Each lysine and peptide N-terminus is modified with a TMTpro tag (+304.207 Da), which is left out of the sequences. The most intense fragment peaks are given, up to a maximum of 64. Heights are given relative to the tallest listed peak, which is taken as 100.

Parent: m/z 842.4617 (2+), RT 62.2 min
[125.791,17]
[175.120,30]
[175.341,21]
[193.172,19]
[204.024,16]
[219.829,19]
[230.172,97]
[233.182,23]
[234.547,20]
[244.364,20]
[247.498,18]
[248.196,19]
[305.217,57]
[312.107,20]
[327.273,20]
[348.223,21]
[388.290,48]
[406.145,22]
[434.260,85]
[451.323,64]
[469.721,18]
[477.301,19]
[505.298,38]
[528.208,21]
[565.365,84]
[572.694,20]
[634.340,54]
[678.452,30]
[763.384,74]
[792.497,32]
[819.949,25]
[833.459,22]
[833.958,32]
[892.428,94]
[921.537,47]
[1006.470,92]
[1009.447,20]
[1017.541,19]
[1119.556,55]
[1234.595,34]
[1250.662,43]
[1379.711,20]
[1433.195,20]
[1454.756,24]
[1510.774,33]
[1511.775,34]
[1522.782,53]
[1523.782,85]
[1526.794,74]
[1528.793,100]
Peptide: EAEEENLNK - high, 99%
PTMs: only the fixed ones
Intensity explained: 47%
Cleavages seen: 8 of 8
Protein match: Double-stranded RNA-binding protein Staufen homolog 1 (Stau1, Q9Z108)
Residues: 87-95
Taxon: Mus musculus
Measured neutral mass: 1682.909 Da
Stretches of unproven order: none
Identified fragments: 451.323 is y1+, 565.365 is y2+, 678.452 is y3+, 792.497 is y4+, 921.537 is y5+, 1250.662 is y8+, 434.260 is b1+, 505.298 is b2+, 634.340 is b3+, 763.384 is b4+, 892.428 is b5+, 1006.470 is b6+, 1119.556 is b7+, 477.301 is a2+, 833.459 is p-H2O++, 305.217 is tag ion, 833.958 is p-H2O++ M+1

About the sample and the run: Sample origin: Mus musculus. Hippocampal tissue fractions run on short gels, in-gel trypsin digestion, TMT18-plex labelling, pooled, basic pH RP fractionation, nano C18 90 min gradient LC-MS/MS on Orbitrap Exploris 480, data-dependent HCD. Sample details: run type: fraction series; material: hippocampus; fraction: 11. The protease used was trypsin. Fragmentation: HCD; instrument: Orbitrap Exploris 480.